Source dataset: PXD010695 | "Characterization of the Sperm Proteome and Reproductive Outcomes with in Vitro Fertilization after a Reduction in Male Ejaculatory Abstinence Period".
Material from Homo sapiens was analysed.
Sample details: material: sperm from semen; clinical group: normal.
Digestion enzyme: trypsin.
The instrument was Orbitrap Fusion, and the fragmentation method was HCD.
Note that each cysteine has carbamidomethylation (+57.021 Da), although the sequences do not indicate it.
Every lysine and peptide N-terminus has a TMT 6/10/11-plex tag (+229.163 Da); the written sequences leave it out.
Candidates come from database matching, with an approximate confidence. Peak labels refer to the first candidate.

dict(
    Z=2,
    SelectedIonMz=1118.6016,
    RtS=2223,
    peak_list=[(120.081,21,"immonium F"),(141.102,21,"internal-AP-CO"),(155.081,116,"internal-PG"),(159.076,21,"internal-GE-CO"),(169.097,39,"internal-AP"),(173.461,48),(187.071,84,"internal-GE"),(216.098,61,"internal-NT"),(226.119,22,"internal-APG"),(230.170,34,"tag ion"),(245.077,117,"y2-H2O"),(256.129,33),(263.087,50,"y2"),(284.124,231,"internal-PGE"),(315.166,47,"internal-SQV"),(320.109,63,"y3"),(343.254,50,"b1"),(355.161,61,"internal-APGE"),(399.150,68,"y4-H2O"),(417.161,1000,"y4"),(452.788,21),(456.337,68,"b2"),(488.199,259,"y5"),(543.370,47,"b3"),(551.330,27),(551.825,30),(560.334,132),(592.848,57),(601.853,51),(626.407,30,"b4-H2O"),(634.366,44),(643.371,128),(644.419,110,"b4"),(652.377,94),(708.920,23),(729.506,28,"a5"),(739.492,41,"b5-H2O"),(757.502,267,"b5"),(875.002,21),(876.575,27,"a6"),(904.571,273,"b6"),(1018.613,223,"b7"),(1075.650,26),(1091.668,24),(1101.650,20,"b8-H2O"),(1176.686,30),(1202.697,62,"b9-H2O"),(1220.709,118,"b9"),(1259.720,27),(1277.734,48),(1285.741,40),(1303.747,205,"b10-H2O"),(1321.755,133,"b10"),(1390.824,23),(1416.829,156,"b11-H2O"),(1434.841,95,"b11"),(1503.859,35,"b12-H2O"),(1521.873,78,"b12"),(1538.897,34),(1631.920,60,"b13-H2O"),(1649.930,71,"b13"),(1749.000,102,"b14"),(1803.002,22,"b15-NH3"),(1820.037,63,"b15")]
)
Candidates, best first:
  LLSTLFNTTTISQVAPGED (prob. 0.99)
Matched intensity: 83% | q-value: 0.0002 | Measured neutral mass: 2235.189 Da